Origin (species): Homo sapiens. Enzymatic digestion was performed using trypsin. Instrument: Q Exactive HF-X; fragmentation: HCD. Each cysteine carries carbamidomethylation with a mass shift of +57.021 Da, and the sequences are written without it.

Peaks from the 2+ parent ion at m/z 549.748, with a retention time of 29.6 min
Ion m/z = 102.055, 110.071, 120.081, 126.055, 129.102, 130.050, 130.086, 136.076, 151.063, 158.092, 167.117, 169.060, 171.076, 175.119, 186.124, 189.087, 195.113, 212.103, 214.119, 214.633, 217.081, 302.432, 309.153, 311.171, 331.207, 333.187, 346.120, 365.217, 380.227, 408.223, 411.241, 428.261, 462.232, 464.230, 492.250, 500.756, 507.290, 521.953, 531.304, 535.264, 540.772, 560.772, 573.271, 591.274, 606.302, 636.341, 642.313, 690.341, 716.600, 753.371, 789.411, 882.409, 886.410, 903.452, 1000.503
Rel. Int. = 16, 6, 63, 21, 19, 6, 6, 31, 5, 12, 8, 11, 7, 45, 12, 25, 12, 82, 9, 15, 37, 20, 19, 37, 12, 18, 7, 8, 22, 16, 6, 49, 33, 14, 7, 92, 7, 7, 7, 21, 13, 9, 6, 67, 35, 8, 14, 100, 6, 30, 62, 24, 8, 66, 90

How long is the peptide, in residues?
Number of residues: 10.

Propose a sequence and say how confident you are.
1) SEEFAAAMSR	very high

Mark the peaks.
102.055  immonium E
120.081  immonium F
158.092  y1-NH3
175.119  y1
189.087  a2
214.119  AAA internal
217.081  b2
346.120  b3
464.230  y4
535.264  y5
606.302  y6
753.371  y7
882.409  y8

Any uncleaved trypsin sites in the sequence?
There are none.

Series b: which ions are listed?
b2 and b3.